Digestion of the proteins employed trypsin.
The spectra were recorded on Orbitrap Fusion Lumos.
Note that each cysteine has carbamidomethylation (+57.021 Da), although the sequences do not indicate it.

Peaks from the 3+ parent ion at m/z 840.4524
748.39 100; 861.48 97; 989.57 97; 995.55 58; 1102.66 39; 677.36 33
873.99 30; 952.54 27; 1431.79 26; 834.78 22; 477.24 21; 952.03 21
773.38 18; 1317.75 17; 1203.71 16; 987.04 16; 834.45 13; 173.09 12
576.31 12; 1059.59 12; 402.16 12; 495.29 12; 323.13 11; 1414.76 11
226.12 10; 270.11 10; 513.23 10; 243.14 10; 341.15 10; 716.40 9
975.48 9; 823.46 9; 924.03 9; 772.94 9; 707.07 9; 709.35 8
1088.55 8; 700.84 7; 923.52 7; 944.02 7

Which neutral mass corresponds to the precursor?
Taking the proton mass 1.00728 off the m/z and then multiplying by 3 gives 2518.335 Da.

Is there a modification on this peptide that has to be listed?
Negative.

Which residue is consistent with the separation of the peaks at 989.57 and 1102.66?
The match is leucine or isoleucine (L/I): gap 113.09, residue mass 113.08.

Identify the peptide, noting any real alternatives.
  ATDNKSGVTTLNNTIKIATVSTNR [almost certain, 99%]

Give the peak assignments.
[(748.39, "y7"), (861.48, "y8"), (989.57, "y9"), (995.55, "y19^2"), (1102.66, "y10"), (677.36, "y6"), (873.99, "y16^2"), (952.54, "y18^2 M+1"), (1431.79, "y13"), (834.78, "p-NH3^3"), (477.24, "y4"), (952.03, "y18^2"), (773.38, "b8"), (1317.75, "y12"), (1203.71, "y11"), (987.04, "y19-NH3^2"), (834.45, "p-H2O^3"), (173.09, "b2"), (576.31, "y5"), (1059.59, "y20^2"), (402.16, "b4"), (495.29, "y9^2"), (1414.76, "y13-NH3"), (270.11, "b3-H2O"), (513.23, "b5-NH3"), (243.14, "internal NK"), (716.40, "y13^2"), (975.48, "b10"), (823.46, "y15^2"), (924.03, "y17^2 M+1"), (772.94, "y14^2"), (709.35, "b14^2"), (1088.55, "b11"), (700.84, "b14-NH3^2"), (923.52, "y17^2")]

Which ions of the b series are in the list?
b2, b4, b8, b10, b11 and b14.

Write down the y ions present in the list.
y4, y5, y6, y7, y8, y9, y10, y11, y12, y13, y14, y15, y16, y17, y18, y19 and y20.